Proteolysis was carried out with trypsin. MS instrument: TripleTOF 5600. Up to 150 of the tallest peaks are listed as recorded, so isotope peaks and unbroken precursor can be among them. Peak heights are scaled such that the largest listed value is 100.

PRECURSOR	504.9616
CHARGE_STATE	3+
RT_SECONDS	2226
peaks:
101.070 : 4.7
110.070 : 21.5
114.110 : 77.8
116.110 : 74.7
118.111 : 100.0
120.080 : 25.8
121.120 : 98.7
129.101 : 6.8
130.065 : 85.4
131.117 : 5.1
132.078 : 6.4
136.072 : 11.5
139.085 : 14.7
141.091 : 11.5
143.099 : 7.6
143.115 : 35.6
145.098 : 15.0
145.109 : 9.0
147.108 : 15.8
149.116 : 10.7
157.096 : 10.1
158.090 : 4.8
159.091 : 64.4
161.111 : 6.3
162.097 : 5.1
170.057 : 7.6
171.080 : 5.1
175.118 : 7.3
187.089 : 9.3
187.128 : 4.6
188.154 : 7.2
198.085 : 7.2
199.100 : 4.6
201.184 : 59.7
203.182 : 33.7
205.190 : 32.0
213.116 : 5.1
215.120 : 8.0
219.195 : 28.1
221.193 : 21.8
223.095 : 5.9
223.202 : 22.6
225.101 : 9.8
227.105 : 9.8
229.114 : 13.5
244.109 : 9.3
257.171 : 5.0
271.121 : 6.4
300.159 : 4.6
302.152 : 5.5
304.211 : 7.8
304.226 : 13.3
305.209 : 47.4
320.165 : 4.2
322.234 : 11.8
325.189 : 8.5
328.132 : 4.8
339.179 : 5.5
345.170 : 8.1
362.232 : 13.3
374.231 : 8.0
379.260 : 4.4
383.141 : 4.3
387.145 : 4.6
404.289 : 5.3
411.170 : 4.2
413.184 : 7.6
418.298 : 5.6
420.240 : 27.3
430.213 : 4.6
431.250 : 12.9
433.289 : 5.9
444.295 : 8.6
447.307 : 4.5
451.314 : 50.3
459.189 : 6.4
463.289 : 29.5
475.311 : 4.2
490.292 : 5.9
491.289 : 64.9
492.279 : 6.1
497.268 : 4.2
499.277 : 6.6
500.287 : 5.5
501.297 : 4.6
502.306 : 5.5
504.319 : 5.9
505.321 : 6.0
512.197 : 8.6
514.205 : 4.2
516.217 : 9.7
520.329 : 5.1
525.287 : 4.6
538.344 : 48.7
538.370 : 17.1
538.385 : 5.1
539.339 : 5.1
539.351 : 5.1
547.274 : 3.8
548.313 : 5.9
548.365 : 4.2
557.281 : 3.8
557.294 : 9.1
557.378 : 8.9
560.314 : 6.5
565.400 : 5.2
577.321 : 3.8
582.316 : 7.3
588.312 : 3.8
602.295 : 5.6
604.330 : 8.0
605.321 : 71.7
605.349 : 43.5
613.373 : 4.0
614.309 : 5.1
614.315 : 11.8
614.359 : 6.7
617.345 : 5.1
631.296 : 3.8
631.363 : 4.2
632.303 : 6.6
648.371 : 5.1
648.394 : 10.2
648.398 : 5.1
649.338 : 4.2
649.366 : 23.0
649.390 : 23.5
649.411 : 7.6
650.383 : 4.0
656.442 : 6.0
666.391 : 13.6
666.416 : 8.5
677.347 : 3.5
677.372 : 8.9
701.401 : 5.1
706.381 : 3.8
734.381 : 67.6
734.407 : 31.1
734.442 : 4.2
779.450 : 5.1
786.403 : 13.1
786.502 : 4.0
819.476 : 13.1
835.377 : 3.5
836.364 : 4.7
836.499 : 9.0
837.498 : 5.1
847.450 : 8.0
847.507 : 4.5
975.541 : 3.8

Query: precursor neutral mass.
The value is 1511.863 Da, the product of (m/z − 1.00728) and 3.

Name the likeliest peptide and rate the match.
{"(itraq8)-WWGLQSK(itraq8)": 0.95}

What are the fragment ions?
101.070 immonium Q
114.110 tag reporter
116.110 tag reporter
118.111 tag reporter
121.120 tag reporter
159.091 immonium W
305.209 cleaved tag
325.189 y3-17(2+)
451.314 y1
463.289 a1
491.289 b1
499.277 p-17(3+)
520.329 y2-18
538.344 y2
648.394 y3-18
649.366 a2
649.390 y3-17
666.416 y3
677.372 b2
706.381 a3
734.381 b3
819.476 y5-17
836.499 y5
837.498 y5+i
975.541 b5